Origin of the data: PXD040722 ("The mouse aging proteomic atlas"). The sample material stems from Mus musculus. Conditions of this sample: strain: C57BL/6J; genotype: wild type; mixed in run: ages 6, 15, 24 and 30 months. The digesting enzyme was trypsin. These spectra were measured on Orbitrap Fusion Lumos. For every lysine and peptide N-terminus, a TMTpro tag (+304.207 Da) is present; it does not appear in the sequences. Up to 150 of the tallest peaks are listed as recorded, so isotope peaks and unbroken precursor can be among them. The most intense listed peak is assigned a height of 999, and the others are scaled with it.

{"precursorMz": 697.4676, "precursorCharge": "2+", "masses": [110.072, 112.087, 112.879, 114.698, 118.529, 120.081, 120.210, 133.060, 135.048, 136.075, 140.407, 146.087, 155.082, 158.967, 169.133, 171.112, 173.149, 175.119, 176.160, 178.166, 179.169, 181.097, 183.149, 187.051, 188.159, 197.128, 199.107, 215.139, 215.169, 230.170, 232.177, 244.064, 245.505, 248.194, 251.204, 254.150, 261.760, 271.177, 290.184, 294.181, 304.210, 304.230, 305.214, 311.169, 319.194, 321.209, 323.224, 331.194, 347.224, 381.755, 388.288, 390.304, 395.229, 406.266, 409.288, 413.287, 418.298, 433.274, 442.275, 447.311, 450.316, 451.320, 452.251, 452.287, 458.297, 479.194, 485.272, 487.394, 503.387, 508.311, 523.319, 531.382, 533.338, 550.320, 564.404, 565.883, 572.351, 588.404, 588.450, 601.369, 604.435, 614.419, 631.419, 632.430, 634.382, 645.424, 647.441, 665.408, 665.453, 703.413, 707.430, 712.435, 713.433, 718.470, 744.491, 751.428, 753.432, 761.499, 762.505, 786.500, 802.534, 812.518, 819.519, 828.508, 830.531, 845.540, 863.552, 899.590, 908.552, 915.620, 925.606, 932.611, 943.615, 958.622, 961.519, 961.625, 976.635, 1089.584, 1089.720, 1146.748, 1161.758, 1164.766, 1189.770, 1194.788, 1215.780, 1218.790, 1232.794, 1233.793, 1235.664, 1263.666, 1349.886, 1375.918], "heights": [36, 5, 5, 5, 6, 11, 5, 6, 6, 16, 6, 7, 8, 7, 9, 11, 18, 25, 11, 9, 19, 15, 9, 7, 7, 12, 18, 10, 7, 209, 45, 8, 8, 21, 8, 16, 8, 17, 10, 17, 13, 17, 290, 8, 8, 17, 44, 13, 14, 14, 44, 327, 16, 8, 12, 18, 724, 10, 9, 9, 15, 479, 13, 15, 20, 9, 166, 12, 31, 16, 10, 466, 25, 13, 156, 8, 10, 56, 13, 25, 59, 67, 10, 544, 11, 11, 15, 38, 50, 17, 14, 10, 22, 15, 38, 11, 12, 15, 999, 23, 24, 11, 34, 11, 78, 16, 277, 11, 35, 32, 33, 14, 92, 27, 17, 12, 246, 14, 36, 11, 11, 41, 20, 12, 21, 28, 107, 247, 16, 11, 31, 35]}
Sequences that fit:
- LLTPTLK (prob. 85%)
- ILTPTLK (prob. 10%)
Modifications: only the fixed ones
Formula: C53[13C]14H118N10[15N]4O16
Monoisotopic mass: 1392.9201 Da
Explained intensity: 69%
Bonds covered: 6 of 6
Order not shown by the fragments: none
Peak assignments (best match): 451.320 y1+, 564.404 y2+, 665.453 y3+, 762.505 y4+, 381.755 y4++, 863.552 y5+, 976.635 y6+, 418.298 b1+, 531.382 b2+, 632.430 b3+, 830.531 b5+, 943.615 b6+, 647.441 y3-H2O+, 744.491 y4-H2O+, 845.540 y5-H2O+, 958.622 y6-H2O+, 614.419 b3-H2O+, 812.518 b5-H2O+, 925.606 b6-H2O+, 390.304 a1+, 503.387 a2+, 604.435 a3+, 802.534 a5+, 915.620 a6+, 171.112 internal TP-CO, 181.097 internal TP-H2O, 197.128 internal LT-H2O, 199.107 internal TP, 215.139 internal LT, 305.214 cleaved tag